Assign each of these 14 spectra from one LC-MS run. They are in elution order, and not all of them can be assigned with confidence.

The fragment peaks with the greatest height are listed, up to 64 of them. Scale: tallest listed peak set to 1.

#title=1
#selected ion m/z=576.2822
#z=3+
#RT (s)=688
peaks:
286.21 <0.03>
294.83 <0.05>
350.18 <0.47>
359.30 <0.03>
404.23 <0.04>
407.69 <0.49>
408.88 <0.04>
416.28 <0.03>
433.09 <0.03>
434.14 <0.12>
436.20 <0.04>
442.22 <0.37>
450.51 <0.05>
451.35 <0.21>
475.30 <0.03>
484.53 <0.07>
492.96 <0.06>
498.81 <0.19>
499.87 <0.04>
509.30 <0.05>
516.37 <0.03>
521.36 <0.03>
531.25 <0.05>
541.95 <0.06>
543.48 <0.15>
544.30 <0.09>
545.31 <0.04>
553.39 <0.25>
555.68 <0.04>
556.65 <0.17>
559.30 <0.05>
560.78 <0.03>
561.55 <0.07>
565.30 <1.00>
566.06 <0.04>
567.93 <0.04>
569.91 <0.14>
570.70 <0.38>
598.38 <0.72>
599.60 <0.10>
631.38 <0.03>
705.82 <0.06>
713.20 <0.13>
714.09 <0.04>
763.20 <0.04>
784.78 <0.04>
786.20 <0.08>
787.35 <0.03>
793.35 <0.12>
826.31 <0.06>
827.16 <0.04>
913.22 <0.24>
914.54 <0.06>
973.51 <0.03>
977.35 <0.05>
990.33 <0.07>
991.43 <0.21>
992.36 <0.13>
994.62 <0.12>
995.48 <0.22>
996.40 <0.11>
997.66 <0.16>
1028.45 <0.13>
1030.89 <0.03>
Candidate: none found

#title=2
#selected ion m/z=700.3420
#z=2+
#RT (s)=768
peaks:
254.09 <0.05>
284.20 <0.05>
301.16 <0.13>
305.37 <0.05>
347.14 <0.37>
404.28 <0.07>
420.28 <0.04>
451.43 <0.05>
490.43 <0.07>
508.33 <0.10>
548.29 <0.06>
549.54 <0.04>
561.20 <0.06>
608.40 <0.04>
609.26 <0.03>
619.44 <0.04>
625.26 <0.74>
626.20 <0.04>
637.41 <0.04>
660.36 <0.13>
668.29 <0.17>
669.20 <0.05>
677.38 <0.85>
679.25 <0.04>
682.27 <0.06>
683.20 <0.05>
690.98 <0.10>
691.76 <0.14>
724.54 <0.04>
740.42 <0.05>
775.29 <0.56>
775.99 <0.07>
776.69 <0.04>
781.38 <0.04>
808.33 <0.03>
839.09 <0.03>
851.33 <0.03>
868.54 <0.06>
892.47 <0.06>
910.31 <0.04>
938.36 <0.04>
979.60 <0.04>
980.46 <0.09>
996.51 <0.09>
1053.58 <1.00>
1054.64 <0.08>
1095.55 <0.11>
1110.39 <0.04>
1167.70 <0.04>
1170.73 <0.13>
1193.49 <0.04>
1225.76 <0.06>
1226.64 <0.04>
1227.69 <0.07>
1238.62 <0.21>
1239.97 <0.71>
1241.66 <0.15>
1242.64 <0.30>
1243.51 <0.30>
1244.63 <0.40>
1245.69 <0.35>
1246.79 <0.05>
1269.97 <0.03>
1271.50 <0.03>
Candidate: [+304.2071]-GQAVDYDGS[+27.9949]R [90%]
Intensity explained: 38% | Backbone bonds with an ion: 7 of 9 | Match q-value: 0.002 | From protein: Protein disulfide-isomerase A4 (Pdia4, P08003)
Fragment annotation:
347.14 → y3
625.26 → y5
740.42 → y6
420.28 → y7^2
910.31 → y8
490.43 → b2
561.20 → b3
660.36 → b4
775.29 → b5
938.36 → b6
1053.58 → b7
1110.39 → b8
892.47 → y8-18
690.98 → parent-18^2
626.20 → y5 M+1
1054.64 → b7 M+1

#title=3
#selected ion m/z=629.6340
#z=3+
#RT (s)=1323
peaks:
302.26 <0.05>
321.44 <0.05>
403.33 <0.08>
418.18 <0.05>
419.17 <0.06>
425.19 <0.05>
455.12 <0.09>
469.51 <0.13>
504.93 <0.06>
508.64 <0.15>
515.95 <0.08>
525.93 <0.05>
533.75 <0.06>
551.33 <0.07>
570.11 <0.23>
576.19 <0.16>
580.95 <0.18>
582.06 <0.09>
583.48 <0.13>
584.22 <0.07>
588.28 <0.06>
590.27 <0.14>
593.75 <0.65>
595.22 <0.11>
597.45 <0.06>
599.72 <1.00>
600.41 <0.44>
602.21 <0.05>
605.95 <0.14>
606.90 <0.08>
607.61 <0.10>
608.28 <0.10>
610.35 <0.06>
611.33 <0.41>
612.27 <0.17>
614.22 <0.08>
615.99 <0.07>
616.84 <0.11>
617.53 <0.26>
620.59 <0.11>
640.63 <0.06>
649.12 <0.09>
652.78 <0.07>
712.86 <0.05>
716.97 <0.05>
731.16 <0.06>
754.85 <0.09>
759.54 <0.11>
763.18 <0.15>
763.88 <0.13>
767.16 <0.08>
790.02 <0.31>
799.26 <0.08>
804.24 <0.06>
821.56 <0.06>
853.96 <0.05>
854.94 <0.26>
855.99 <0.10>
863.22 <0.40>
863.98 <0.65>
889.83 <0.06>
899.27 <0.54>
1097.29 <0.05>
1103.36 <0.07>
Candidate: [+304.2071]-TTEAETEETQTAEAA isolated at M+1 [60%]
Fragment annotation:
590.27 → y6
533.75 → b7^2
649.12 → b9^2
712.86 → b10^2
763.18 → b11^2
799.26 → b12^2
863.22 → b13^2
899.27 → b14^2
790.02 → b12-18^2
608.28 → a3

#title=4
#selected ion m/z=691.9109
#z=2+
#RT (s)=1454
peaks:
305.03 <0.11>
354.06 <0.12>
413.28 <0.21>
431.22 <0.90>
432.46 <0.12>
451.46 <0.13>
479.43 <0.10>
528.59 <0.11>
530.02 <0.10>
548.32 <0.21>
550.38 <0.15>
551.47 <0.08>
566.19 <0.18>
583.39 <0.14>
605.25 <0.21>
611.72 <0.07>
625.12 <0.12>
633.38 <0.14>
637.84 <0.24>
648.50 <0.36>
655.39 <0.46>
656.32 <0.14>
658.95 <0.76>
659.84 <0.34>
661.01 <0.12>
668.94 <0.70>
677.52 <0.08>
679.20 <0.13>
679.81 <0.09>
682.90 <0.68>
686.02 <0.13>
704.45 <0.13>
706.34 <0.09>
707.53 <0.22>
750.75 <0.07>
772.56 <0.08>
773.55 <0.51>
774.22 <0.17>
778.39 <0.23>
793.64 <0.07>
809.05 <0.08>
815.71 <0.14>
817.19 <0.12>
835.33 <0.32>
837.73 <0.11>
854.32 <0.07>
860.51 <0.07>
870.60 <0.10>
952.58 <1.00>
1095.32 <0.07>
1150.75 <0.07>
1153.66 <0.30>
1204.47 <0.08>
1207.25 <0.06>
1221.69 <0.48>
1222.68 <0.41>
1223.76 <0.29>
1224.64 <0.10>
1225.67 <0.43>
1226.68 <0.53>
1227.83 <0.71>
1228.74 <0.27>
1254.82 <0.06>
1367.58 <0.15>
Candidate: [+304.2071]-SSAT[+27.9949]VGPK[+304.2071] [40%]
Fragment annotation:
548.32 → y2
605.25 → y3
704.45 → y4
479.43 → b2
550.38 → b3
679.20 → b4
778.39 → b5
835.33 → b6
451.46 → y1 or a2
682.90 → parent-18^2

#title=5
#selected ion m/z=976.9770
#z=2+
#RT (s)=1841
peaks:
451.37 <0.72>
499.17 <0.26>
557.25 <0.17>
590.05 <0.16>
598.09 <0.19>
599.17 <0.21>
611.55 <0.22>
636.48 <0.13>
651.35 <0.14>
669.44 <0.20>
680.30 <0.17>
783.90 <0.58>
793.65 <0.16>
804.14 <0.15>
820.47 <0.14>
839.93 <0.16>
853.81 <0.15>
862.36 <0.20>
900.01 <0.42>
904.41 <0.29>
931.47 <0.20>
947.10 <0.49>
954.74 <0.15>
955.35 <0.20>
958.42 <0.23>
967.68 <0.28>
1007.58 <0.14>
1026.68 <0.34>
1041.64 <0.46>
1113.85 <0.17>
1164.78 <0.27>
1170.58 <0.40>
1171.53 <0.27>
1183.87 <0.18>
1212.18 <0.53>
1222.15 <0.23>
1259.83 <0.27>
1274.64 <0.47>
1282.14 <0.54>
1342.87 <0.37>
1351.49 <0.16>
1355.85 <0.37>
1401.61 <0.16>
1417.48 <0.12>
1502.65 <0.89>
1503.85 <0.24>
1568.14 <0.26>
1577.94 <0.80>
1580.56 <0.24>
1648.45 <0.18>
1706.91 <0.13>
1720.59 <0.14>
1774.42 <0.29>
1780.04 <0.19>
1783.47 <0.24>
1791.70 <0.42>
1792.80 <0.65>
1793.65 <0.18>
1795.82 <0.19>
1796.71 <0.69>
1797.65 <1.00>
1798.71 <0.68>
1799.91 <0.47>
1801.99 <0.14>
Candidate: [+304.2071]-AC[+57.0215]GSC[+57.0215]SNENAFK[+304.2071] [99%]
Intensity explained: 28% | Backbone bonds with an ion: 9 of 11 | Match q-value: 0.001 | From protein: 4-aminobutyrate aminotransferase, mitochondrial (Abat, P61922)
Fragment annotation:
451.37 → y1
669.44 → y3
783.90 → y4
1026.68 → y6
1113.85 → y7
1577.94 → y11
680.30 → b4
1041.64 → b7
1170.58 → b8
1355.85 → b10
1502.65 → b11
1171.53 → b8 M+1
1503.85 → b11 M+1

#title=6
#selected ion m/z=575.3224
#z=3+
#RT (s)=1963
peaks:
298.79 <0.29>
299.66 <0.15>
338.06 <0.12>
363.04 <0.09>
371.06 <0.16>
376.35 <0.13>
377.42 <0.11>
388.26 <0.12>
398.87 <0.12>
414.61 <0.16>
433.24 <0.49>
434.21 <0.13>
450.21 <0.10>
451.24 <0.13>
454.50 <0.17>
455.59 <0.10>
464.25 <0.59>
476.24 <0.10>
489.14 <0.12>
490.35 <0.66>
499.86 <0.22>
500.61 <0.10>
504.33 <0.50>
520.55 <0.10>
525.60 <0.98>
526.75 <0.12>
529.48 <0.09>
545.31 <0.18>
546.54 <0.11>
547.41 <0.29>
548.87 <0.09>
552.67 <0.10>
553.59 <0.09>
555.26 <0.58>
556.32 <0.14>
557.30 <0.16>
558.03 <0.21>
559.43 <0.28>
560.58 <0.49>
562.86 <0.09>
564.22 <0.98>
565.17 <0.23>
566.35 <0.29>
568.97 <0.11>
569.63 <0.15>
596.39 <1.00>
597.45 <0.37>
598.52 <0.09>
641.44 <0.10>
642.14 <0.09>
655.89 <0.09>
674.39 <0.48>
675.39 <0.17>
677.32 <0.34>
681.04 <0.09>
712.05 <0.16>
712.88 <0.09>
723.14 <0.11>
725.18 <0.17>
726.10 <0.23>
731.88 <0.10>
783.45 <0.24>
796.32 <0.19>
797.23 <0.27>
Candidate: [+304.2071]-QPGSPGVAEPGAPVR isolated at M+1 [99%]
Intensity explained: 42% | Backbone bonds with an ion: 7 of 14 | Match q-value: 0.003 | From protein: Solute carrier family 35 (UDP-N-acetylglucosamine (UDP-GlcNAc) transporter), member 3 (Slc35a3, E9Q3V2)
Fragment annotation:
596.39 → y6
796.32 → y8
398.87 → y8^2
525.60 → y11^2
433.24 → b1
674.39 → b4
464.25 → b7^2
499.86 → b8^2
564.22 → b9^2
641.44 → b11^2
677.32 → b12^2
555.26 → b9-18^2
434.21 → b1 M+1
675.39 → b4 M+1

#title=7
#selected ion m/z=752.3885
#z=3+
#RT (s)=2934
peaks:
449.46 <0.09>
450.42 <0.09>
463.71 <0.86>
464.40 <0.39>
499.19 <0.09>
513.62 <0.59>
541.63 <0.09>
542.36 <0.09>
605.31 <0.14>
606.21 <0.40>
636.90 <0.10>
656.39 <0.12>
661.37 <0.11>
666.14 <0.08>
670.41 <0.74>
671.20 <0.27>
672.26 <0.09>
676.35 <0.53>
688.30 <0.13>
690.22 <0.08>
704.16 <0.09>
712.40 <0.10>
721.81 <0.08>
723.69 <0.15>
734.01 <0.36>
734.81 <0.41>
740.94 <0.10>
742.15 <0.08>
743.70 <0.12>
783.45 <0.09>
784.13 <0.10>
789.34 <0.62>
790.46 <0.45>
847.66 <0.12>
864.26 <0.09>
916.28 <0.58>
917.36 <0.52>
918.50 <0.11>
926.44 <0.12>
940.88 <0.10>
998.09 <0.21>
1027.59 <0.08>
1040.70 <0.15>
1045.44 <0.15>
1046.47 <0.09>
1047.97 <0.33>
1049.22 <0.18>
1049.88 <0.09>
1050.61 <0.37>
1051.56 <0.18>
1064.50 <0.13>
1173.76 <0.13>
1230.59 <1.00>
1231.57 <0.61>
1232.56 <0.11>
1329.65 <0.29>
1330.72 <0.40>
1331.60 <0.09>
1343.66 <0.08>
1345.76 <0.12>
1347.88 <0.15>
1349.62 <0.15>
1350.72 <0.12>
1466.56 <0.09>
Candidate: [+304.2071]-ATQAIHVGQEPEQWNSR [99%]
Intensity explained: 54% | Backbone bonds with an ion: 10 of 16 | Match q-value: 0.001 | From protein: Cystathionine gamma-lyase (Cth, Q8VCN5)
Fragment annotation:
690.22 → y5
916.28 → y7
1045.44 → y8
1230.59 → y10
1329.65 → y11
1466.56 → y12
734.01 → y12^2
605.31 → b3
676.35 → b4
789.34 → b5
926.44 → b6
463.71 → b6^2
513.62 → b7^2
541.63 → b8^2
606.21 → b9^2
670.41 → b10^2
783.45 → b12^2
847.66 → b13^2
1027.59 → y8-18
656.39 → y11-18^2
661.37 → b10-18^2
940.88 → y16^2 or b14^2
1046.47 → y8 M+1
1231.57 → y10 M+1

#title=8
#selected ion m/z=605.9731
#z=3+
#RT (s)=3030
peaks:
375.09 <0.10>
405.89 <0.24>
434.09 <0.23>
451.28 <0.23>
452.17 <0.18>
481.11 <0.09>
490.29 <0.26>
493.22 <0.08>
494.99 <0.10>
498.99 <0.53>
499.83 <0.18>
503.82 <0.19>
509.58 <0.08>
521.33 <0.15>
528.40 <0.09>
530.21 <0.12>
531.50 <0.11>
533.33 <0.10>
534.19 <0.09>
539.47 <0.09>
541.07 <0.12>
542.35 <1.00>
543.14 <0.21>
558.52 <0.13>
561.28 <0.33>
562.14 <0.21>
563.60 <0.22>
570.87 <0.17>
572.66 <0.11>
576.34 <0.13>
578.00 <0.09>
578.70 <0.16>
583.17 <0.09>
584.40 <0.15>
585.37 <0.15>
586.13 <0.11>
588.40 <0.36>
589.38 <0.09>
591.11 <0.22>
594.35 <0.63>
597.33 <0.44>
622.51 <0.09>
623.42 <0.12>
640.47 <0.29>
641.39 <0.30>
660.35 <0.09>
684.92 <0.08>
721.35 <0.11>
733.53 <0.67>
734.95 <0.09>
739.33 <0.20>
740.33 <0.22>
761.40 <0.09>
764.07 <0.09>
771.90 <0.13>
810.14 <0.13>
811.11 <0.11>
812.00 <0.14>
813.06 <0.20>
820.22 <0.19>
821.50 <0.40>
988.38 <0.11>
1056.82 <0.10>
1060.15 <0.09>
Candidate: [+304.2071]-FSTVAGESGS[+27.9949]ADTVR [85%]
Intensity explained: 39% | Backbone bonds with an ion: 11 of 14 | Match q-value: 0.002
Fragment annotation:
375.09 → y3
490.29 → y4
561.28 → y5
733.53 → y7
820.22 → y8
503.82 → y10^2
640.47 → b3
739.33 → b4
498.99 → b7^2
542.35 → b8^2
570.87 → b9^2
771.90 → b13^2
821.50 → b14^2
521.33 → b2-18
539.47 → y11^2 or b2
721.35 → b12^2 or b4-18

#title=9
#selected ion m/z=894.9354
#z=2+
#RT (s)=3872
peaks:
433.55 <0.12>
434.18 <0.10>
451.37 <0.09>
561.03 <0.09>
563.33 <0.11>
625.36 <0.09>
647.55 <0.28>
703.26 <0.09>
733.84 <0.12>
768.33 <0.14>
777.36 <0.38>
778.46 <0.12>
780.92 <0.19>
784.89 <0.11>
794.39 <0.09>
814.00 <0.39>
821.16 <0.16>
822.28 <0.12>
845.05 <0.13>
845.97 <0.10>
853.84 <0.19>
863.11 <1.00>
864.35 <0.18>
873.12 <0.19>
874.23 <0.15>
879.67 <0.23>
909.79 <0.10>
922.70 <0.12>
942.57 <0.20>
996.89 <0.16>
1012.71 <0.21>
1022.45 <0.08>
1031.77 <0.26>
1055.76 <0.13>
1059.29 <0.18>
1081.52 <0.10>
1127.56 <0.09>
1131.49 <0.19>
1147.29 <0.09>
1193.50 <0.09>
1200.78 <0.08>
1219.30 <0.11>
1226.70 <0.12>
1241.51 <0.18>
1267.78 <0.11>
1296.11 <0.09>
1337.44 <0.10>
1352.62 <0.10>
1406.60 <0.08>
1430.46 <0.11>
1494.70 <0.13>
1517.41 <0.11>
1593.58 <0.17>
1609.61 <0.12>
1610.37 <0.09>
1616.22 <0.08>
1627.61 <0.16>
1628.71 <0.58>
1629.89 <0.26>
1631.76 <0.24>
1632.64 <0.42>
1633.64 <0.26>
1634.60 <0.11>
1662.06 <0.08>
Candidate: [+304.2071]-EEVDDEVFYSPR [85%]
Intensity explained: 13% | Backbone bonds with an ion: 6 of 11 | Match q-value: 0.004 | From protein: Ornithine transcarbamylase, mitochondrial (Otc, P11725)
Fragment annotation:
768.33 → y6
1012.71 → y8
1127.56 → y9
1226.70 → y10
434.18 → b1
563.33 → b2
777.36 → b4
1267.78 → b8
778.46 → b4 M+1

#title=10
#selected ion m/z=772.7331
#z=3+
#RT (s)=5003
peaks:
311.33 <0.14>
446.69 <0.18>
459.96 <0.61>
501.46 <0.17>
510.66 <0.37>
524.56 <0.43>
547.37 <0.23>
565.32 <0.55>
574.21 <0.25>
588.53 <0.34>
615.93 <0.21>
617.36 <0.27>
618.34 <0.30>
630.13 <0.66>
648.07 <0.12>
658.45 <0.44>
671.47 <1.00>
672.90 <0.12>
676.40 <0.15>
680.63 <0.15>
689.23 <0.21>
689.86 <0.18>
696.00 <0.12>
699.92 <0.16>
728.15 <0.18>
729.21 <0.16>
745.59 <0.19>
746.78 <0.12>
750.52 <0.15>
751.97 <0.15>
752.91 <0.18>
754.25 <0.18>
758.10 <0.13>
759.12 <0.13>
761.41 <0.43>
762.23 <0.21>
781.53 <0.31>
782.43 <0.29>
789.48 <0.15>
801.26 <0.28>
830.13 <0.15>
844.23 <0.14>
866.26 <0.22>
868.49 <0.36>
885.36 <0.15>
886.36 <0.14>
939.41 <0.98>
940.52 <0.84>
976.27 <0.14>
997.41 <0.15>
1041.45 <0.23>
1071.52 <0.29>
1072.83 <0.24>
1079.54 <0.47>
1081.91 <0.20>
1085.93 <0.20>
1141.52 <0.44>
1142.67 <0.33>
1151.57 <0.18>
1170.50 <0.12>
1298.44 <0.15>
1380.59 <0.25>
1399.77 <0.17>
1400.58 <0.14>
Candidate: [+304.2071]-LEAYHT[+27.9949]QTTPLVEYYR [70%]; [+304.2071]-LEAYHTQTT[+27.9949]PLVEYYR [10%]; [+304.2071]-LEAYHTQT[+27.9949]TPLVEYYR [10%]
Positional isomers that this scan does not fully resolve.
From protein: Adenylate kinase 2, mitochondrial (Ak2, Q9WTP6)
Fragment annotation under the best match:
630.13 → y4
939.41 → y7
1141.52 → y9
699.92 → y11^2
885.36 → y14^2
547.37 → b2
618.34 → b3
781.53 → b4
459.96 → b5^2
524.56 → b6^2
588.53 → b7^2
689.23 → b9^2
844.23 → b12^2
1071.52 → b15^2
1142.67 → y9 M+1

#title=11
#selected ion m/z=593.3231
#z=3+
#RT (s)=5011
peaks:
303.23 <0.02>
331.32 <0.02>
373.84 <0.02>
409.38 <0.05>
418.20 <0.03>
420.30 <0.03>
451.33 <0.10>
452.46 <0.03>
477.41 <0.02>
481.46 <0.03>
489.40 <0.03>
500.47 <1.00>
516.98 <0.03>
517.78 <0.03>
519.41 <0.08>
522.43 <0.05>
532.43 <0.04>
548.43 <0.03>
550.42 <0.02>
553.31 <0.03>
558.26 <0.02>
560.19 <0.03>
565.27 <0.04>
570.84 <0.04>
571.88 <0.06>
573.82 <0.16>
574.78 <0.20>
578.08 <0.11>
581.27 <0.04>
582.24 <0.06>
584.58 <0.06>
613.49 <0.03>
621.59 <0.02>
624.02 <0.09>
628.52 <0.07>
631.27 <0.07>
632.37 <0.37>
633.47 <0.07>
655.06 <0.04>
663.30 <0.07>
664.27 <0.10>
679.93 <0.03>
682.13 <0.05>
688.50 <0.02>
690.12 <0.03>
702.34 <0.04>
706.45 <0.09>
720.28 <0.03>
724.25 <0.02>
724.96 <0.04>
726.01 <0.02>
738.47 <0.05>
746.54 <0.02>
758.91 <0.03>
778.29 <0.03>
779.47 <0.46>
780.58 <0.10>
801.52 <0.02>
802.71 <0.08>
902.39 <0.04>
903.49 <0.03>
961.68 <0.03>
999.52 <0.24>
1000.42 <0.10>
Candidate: not identified

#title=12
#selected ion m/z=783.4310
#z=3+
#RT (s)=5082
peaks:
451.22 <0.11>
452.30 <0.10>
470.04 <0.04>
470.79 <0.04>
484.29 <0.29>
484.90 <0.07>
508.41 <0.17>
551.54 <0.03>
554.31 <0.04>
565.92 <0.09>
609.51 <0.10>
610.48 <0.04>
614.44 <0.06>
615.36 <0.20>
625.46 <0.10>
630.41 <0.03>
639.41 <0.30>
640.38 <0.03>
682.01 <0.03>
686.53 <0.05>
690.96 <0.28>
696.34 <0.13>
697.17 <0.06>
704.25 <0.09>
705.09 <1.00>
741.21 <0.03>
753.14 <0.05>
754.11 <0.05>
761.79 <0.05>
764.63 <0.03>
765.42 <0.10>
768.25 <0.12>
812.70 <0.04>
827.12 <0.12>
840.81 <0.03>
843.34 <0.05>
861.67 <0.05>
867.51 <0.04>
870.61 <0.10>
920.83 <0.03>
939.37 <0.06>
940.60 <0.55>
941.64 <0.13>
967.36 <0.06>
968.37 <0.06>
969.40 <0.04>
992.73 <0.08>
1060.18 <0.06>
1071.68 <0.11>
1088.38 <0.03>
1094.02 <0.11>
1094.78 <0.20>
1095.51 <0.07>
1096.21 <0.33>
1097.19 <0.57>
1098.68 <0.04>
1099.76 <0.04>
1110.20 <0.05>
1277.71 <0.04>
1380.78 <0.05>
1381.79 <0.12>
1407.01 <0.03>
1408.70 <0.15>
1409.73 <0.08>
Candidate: [+304.2071]-K[+304.2071]S[+27.9949]DYFMPFSTGK[+304.2071] [90%]
Intensity explained: 50% | Backbone bonds with an ion: 8 of 11 | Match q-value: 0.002
Fragment annotation:
451.22 → y1
508.41 → y2
609.51 → y3
696.34 → y4
940.60 → y6
470.79 → y6^2
1071.68 → y7
1381.79 → y9
484.29 → b3^2
565.92 → b4^2
1277.71 → b5
639.41 → b5^2
1408.70 → b6
705.09 → b6^2
827.12 → b8^2
870.61 → b9^2
610.48 → y3 M+1
697.17 → y4 M+1
941.64 → y6 M+1
1409.73 → b6 M+1

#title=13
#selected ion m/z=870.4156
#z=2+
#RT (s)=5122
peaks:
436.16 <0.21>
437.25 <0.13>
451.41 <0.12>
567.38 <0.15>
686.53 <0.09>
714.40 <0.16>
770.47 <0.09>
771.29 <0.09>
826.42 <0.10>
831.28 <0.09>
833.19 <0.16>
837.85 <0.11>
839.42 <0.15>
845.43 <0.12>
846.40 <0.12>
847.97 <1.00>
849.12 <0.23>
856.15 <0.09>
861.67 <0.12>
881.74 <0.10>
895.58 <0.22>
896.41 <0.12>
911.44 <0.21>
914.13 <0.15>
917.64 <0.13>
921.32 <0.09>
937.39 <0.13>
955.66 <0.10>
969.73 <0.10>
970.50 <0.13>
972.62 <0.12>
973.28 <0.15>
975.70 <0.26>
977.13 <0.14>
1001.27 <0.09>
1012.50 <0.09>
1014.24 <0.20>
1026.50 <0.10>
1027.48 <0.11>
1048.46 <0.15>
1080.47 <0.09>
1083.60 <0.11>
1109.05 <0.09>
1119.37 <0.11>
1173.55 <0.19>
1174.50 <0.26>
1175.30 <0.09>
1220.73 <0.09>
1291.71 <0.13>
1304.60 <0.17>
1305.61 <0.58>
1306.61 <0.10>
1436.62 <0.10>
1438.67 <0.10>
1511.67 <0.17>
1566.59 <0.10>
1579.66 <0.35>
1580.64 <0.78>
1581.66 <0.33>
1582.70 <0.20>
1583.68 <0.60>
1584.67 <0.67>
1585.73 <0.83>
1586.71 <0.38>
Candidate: [+304.2071]-MMFMSSAT[+27.9949]AFQR [20%]; [+304.2071]-MMFMSS[+27.9949]ATAFQR [10%]; [+304.2071]-MMFMS[+27.9949]SATAFQR [5%]
Positional isomers that this scan does not fully resolve.
Fragment annotation under the best match:
895.58 → y8
1026.50 → y9
1173.55 → y10
1304.60 → y11
436.16 → b1
567.38 → b2
714.40 → b3
845.43 → b4
686.53 → a3
861.67 → parent-18^2
896.41 → y8 M+1

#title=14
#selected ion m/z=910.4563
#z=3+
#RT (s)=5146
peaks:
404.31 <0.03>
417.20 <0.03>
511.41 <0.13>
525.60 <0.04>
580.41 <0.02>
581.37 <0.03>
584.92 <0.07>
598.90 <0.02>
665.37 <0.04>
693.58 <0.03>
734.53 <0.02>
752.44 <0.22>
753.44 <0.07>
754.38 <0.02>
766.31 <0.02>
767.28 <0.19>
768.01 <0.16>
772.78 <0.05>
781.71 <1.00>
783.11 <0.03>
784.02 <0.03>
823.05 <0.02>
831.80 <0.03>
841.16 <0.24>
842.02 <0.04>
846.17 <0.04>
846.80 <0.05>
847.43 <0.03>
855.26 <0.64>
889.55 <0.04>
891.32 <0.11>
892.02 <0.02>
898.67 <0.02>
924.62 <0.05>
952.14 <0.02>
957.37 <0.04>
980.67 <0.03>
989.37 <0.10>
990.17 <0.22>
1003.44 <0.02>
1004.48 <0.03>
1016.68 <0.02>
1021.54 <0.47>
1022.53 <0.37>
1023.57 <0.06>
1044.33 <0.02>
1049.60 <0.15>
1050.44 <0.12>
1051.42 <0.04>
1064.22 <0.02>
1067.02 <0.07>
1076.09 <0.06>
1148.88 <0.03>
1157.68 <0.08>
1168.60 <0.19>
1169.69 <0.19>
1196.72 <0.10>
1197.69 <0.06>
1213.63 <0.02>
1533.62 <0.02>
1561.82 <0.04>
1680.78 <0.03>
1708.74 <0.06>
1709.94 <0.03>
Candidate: [+304.2071]-VNFSPPGDTS[+27.9949]NLFPGTWYLER [45%]; [+304.2071]-VNFSPPGDT[+27.9949]SNLFPGTWYLER [40%]
Positional isomers that this scan does not fully resolve.
From protein: Hydroxymethylglutaryl-CoA synthase, mitochondrial (Hmgcs2, P54869)
Fragment annotation under the best match:
417.20 → y3
580.41 → y4
766.31 → y5
924.62 → y7
1021.54 → y8
511.41 → y8^2
1168.60 → y9
584.92 → y9^2
989.37 → y17^2
404.31 → b1
665.37 → b3
752.44 → b4
1561.82 → b12
781.71 → b12^2
855.26 → b13^2
1213.63 → b19^2
1004.48 → y8-17
980.67 → y17-18^2
734.53 → b4-18
846.17 → b13-18^2
753.44 → b4 M+1
1022.53 → y8 M+1

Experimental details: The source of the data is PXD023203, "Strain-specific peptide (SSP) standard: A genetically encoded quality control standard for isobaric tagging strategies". The sample under study is from Mus musculus. Mouse liver proteins digested with trypsin, peptides labelled with TMTpro 16-plex, pooled 1:1 across channels, C18 SPE; Orbitrap Eclipse LC-MS with hrMS2, SPS-MS3 or RTS-MS3 acquisition, with or without FAIMS. The sample: material: liver; mixed channels: liver from 8 mouse strains (129S1/SvImJ, A/J, C57BL/6J, CAST/EiJ, NOD/ShiLtJ, NZO/HlLtJ, PWK/PhJ, WSB/EiJ). Digestion of the proteins employed trypsin. Instrument: Orbitrap Eclipse (fragmentation by CID). Expect fragment mass errors of up to 0.5 m/z.